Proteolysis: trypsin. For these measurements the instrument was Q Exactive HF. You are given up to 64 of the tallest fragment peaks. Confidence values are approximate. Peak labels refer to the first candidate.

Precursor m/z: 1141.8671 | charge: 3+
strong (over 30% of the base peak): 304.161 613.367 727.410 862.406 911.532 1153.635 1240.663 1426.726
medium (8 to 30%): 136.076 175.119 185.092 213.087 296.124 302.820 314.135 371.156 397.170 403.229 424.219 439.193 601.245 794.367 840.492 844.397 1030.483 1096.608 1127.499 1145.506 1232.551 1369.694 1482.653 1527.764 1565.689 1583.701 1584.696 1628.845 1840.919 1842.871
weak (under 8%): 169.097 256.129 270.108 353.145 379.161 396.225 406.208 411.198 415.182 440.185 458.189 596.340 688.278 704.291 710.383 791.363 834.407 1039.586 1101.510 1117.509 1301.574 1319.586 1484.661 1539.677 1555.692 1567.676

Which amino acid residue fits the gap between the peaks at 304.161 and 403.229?
The observed gap, 99.068, agrees with the residue mass of valine (V), 99.068.

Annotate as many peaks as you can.
136.076 immonium Y
169.097 int AP
175.119 y1
185.092 int PD-CO
213.087 int PD
256.129 int PGT
296.124 int TPD-H2O
304.161 y2
314.135 int TPD
371.156 int PASN(deam)
396.225 int ALNP
403.229 y3
411.198 a4
415.182 int TPDT
424.219 int PPGTA
439.193 b4
458.189 int PASN(deam)S
596.340 y5-NH3
601.245 int PDTTGE
613.367 y5
710.383 y6-NH3
727.410 y6
791.363 b8
834.407 a9
840.492 y7
844.397 b9-H2O
862.406 b9
911.532 y8
1030.483 b11
1039.586 y9
1096.608 y10
1153.635 y11
1232.551 b13
1240.663 y12
1301.574 b14-H2O
1319.586 b14
1369.694 y13
1426.726 y14
1482.653 b15
1527.764 y15
1555.692 a16
1565.689 b16-H2O
1583.701 b16
1584.696 b16 isotope
1840.919 y18

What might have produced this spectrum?
AETHPPGTAPASN(deam)SYTPDTTGESGGQALNPLVER (confident, 98%)

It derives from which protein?
Uncharacterized protein (CNMCM8927_006327, A0AAN5YRN0, Aspergillus lentulus), residues 51 to 84.

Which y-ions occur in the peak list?
y1, y2, y3, y5, y6, y7, y8, y9, y10, y11, y12, y13, y14, y15 and y18.

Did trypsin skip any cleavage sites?
Count: 0.